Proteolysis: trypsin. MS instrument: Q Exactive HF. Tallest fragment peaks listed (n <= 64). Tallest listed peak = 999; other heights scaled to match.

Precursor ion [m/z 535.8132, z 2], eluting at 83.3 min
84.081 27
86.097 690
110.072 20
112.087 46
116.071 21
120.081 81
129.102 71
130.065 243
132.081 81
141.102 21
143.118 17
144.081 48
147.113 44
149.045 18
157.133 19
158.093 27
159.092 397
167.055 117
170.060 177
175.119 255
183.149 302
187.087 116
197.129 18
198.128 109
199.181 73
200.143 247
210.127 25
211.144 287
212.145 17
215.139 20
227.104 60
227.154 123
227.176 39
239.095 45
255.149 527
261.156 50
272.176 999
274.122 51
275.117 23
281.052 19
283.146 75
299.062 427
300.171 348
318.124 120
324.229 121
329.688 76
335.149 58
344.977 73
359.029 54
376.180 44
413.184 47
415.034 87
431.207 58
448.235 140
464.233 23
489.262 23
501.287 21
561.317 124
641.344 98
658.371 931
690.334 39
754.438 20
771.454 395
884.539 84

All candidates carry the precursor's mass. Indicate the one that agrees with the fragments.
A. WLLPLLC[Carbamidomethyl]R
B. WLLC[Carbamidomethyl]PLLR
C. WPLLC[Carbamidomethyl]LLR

Choose A, WLLPLLC[Carbamidomethyl]R. b and y ions matched in the spectrum: 9 for A, 6 for B and 3 for C.

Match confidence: confident, 99%
Fragment annotation:
| m/z | ion |
|---|---|
| 175.119 | y1 |
| 335.149 | y2 |
| 448.235 | y3 |
| 561.317 | y4 |
| 658.371 | y5 |
| 329.688 | y5++ |
| 771.454 | y6 |
| 884.539 | y7 |
| 300.171 | b2 |
| 158.093 | y1-NH3 |
| 318.124 | y2-NH3 |
| 431.207 | y3-NH3 |
| 641.344 | y5-NH3 |
| 272.176 | a2 |
| 183.149 | int LP-CO |
| 199.181 | int LL-CO |
| 211.144 | int LP |
| 227.176 | int LL |
| 274.122 | int LC[Carbamidomethyl] |
| 324.229 | int LLP |
| 86.097 | immonium L/I |
| 112.087 | immonium R-NH3 |
| 159.092 | immonium W |